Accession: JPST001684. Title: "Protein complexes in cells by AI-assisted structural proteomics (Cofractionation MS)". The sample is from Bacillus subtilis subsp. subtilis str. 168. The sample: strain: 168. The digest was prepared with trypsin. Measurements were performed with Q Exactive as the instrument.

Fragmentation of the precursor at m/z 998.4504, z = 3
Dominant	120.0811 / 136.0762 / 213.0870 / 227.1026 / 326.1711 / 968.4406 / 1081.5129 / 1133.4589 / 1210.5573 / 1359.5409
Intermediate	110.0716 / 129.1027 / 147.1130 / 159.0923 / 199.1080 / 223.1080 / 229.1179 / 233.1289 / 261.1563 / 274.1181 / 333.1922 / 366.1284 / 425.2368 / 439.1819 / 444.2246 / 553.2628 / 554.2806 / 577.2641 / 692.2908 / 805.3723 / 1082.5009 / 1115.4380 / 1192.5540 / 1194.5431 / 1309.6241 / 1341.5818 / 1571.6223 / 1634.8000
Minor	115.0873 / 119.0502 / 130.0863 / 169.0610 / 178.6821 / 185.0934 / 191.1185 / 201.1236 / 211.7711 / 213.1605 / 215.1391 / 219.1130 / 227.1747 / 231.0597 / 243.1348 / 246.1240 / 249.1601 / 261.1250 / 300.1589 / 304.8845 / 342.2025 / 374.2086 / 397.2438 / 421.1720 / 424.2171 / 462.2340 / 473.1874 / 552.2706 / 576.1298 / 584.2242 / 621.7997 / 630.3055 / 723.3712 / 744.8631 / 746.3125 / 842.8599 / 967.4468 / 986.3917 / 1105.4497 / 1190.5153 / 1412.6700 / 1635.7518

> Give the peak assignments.
147.1130 y1
333.1922 y2
462.2340 y3
577.2641 y4
692.2908 y5
805.3723 y6
968.4406 y7
1081.5129 y8
1210.5573 y9
1309.6241 y10
1634.8000 y13
986.3917 b8
1133.4589 b9
1359.5409 b11
1571.6223 b13
842.8599 b14²⁺
129.1027 y1-H2O
130.0863 y1-NH3
444.2246 y3-H2O
223.1080 y3-NH3²⁺
1192.5540 y9-H2O
169.0610 b2-H2O
1115.4380 b9-H2O
185.0934 int. PD-CO
199.1080 int. PE-CO
201.1236 int. DL-CO
213.0870 int. PD
213.1605 int. LV
215.1391 int. EL-CO
227.1026 int. PE
229.1179 int. DL
231.0597 int. DD
243.1348 int. EL
326.1711 int. PDL
342.2025 int. LVE
425.2368 int. PDLV
439.1819 int. PEPD
473.1874 int. IDDE
552.2706 int. PEPDL
554.2806 int. PDLVE
630.3055 int. YRYF
120.0811 imm F
136.0762 imm Y
159.0923 imm W

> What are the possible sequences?
EGSDDYRYFPEPDLVELYIDDEWK - secure

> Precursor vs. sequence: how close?
Calculated m/z: 998.4503; error: +0.1 ppm.

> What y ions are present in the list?
y1, y2, y3, y4, y5, y6, y7, y8, y9, y10 and y13.

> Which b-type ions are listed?
b8, b9, b11, b13 and b14.

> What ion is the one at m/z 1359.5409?
The ion b11 gives the peak at m/z 1359.5409; it corresponds to the first 11 residues (EGSDDYRYFPE), charge 1+.